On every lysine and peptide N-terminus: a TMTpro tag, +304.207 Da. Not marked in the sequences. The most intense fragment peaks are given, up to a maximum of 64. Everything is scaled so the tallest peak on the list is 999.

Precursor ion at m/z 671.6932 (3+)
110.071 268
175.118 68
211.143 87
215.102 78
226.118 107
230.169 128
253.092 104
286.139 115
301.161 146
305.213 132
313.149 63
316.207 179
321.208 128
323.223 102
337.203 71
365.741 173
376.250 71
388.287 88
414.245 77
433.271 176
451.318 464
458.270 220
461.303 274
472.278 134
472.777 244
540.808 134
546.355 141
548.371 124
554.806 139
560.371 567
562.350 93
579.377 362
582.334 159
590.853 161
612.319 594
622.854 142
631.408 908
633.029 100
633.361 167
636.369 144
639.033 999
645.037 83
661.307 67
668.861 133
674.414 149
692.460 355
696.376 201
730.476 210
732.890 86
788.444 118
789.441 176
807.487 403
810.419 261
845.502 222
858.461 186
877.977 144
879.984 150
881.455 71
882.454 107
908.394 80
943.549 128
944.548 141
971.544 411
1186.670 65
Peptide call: QLQDS[Phospho]LHDLQK - very high
PTMs: phosphorylation on S5
Theoretical neutral mass: 2012.0589 Da
Explained intensity: 46%
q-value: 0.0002
Labelled peaks: 110.07 imm H, 253.09 int(HD), 305.21 tag ion, 433.27 b1+, 451.32 y1+, 472.78 y5++, 546.36 b2+, 554.81 b7-H3PO4++, 562.35 y2-NH3+, 579.38 y2+, 612.32 b8-H3PO4++, 639.03 parent-H3PO4+++, 661.31 b8++, 668.86 b9-H3PO4++, 674.41 b3+, 692.46 y3+, 732.89 b10-H3PO4++, 789.44 b4+, 807.49 y4+, 858.46 b5-H3PO4+, 944.55 y5+, 971.54 b6-H3PO4+

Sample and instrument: Proteins were digested with trypsin. Precursor fragmentation: HCD.